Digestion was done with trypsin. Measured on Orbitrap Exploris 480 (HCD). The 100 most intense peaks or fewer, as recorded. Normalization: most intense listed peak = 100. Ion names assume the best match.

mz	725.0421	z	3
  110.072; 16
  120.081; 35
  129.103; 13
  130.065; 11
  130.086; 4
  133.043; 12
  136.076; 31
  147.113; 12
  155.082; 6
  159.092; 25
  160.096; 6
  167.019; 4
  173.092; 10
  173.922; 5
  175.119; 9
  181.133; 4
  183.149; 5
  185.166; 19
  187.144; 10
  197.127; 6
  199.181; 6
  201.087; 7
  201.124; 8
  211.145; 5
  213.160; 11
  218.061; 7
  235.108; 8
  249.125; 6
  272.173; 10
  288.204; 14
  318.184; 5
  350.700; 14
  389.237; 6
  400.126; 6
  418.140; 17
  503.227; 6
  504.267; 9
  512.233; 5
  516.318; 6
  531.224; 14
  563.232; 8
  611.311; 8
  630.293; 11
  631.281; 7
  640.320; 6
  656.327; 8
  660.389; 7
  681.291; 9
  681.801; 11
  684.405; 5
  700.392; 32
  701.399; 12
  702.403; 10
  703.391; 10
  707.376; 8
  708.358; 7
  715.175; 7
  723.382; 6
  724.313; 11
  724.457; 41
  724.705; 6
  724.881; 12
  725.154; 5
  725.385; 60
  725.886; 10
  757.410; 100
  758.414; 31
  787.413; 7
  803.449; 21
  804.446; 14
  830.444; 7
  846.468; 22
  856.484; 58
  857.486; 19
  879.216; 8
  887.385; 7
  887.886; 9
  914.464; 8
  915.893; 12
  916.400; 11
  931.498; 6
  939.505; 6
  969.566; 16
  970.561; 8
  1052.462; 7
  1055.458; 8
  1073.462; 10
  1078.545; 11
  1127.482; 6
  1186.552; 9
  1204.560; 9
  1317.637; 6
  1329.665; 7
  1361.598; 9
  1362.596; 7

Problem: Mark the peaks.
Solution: {"147.113": "y1", "504.267": "y4", "700.392": "y6", "350.700": "y6++", "757.410": "y7", "856.484": "y8", "969.566": "y9", "218.061": "b2", "418.140": "b4", "531.224": "b5", "630.293": "b6", "1204.560": "b12", "1317.637": "b13", "129.103": "y1-H2O", "130.086": "y1-NH3", "400.126": "b4-H2O", "1073.462": "b11-H2O", "1186.552": "b12-H2O", "503.227": "a5", "133.043": "immonium C(cam)", "701.399": "y6 13C", "702.403": "y6 13C2", "758.414": "y7 13C", "857.486": "y8 13C", "970.561": "y9 13C"}

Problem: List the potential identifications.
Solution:
1) GC[Carbamidomethyl]EAIVDTGTSLLVGPVEEVK 0.99

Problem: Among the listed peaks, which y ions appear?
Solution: y1, y4, y6, y7, y8 and y9.

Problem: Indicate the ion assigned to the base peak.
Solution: Ion: y7. m/z: 757.410. Corresponds to the last 7 residues (GPVEEVK), charge 1+.